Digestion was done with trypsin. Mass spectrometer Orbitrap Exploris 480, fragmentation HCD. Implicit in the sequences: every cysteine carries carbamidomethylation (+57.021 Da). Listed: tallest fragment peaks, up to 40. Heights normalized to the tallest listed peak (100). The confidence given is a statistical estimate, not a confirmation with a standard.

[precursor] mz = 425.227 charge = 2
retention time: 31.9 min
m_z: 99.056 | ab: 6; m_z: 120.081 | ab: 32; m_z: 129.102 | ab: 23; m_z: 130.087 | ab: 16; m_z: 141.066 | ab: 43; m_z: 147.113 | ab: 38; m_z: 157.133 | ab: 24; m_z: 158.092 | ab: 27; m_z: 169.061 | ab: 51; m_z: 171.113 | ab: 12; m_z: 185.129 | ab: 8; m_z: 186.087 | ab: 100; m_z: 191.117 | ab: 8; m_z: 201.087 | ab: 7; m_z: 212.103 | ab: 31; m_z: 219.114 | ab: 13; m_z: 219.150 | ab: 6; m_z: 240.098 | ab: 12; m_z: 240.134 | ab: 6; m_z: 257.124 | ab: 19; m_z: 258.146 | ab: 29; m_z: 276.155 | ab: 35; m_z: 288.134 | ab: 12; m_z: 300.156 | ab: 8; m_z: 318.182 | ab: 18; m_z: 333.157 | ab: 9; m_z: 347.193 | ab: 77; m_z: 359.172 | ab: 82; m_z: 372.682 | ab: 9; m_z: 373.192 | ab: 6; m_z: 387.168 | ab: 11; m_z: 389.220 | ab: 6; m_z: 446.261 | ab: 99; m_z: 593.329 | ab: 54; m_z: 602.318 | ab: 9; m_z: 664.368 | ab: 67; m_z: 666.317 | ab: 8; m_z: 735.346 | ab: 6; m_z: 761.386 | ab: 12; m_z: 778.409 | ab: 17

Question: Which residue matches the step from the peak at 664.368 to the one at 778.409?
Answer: The gap amounts to 114.041; the matching residue is asparagine (N) at residue mass 114.043.

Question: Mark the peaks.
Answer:
147.11 → y1
276.16 → y2
347.19 → y3
446.26 → y4
593.33 → y5
664.37 → y6
778.41 → y7
186.09 → b2
257.12 → b3
129.10 → y1-H2O
130.09 → y1-NH3
258.15 → y2-H2O
761.39 → y7-NH3
169.06 → b2-NH3
240.10 → b3-NH3
387.17 → b4-NH3
158.09 → a2
171.11 → VA internal
191.12 → AF-CO internal
201.09 → AE internal
219.11 → AF internal
300.16 → VAE internal
318.18 → AFV internal
333.16 → NAF internal
389.22 → AFVA internal
120.08 → immonium F

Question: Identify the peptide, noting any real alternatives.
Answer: ANAFVAEK
Estimated probability: 0.99

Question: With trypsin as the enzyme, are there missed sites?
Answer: Missed cleavages: none.

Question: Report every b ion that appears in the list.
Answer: b2 and b3.